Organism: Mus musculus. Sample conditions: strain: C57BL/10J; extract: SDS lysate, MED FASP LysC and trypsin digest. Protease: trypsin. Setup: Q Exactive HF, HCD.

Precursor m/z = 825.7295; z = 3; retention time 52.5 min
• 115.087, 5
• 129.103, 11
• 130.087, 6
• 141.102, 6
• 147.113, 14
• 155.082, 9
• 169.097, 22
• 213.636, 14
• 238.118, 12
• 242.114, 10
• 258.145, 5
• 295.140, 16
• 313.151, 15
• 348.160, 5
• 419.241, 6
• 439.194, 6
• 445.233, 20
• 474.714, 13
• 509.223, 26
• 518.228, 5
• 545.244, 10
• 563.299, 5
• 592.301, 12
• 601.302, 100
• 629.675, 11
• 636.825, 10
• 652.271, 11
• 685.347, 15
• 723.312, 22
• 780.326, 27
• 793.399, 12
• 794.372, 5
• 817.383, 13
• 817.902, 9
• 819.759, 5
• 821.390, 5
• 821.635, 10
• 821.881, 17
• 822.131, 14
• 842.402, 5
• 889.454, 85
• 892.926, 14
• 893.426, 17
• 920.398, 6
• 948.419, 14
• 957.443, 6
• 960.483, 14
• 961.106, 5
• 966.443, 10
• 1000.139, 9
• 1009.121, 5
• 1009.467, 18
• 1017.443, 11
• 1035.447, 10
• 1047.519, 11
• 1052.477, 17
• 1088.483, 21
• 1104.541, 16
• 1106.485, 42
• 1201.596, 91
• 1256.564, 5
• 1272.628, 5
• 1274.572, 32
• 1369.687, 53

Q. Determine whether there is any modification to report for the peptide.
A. Negative.

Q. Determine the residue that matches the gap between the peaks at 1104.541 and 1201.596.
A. A residue mass of 97.053, that of proline (P), matches the observed gap of 97.055.

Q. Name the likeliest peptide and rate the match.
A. EEHGAQAGPASAPAPGSAPTQGSPFR - 0.99

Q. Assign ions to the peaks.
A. {"419.24": "y(3)", "563.30": "y(5)", "889.45": "y(8)", "445.23": "y(8)++", "960.48": "y(9)", "1047.52": "y(10)", "1104.54": "y(11)", "1201.60": "y(12)", "601.30": "y(12)++", "1272.63": "y(13)", "636.83": "y(13)++", "1369.69": "y(14)", "685.35": "y(14)++", "652.27": "b(6)", "723.31": "b(7)", "780.33": "b(8)", "439.19": "b(9)++", "948.42": "b(10)", "474.71": "b(10)++", "1035.45": "b(11)", "518.23": "b(11)++", "1106.49": "b(12)", "1274.57": "b(14)", "842.40": "b(19)++", "892.93": "b(20)++", "592.30": "y(12)-H2O++", "1017.44": "b(11)-H2O", "509.22": "b(11)-H2O++", "1088.48": "b(12)-H2O", "545.24": "b(12)-NH3++", "1256.56": "b(14)-H2O", "141.10": "internal PA-CO", "155.08": "internal GP", "169.10": "internal PA", "242.11": "internal PGS", "313.15": "internal GPAS", "893.43": "b(20)++ isotope"}

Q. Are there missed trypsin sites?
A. None.

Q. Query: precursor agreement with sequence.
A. The mass error is +3.7 ppm, as the calculated m/z is 825.7264.

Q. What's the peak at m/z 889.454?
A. That's y(8) at m/z 889.454, in other words the last 8 residues (PTQGSPFR), charge 1+.